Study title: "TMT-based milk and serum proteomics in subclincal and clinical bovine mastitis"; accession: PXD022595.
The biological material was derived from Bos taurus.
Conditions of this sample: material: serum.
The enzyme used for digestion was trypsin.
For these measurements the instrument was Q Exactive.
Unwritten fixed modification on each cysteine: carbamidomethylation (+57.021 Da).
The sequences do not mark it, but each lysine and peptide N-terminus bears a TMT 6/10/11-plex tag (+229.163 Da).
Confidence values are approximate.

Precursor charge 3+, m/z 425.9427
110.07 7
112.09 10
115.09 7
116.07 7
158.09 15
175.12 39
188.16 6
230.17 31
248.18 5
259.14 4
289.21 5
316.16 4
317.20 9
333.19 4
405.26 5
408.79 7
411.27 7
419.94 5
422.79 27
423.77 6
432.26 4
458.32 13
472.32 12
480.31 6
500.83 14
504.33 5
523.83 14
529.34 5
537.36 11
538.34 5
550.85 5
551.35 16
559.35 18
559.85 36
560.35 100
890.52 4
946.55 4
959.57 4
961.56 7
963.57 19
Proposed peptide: SLGKVGTR - 0.99
Modifications: only the fixed ones; Molecular formula: C50[13C]8H104N14[15N]2O15; Error: -1.1 ppm; Bonds covered: 6 of 7; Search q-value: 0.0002; Protein match: Albumin (ALB, P02769); Protein positions: 452-459; Species: Bos taurus; Order not fixed by the main ion series: G3-K4
Fragment assignments: {"112.09": "R-NH3 immonium", "158.09": "y1-NH3", "175.12": "y1", "230.17": "tag ion", "259.14": "y2-NH3", "289.21": "a1", "316.16": "y3-NH3", "317.20": "b1", "333.19": "y3", "419.94": "prec-H2O+++", "422.79": "b4++", "423.77": "y6++", "432.26": "y4", "472.32": "b5++", "480.31": "y7++", "500.83": "b6++"}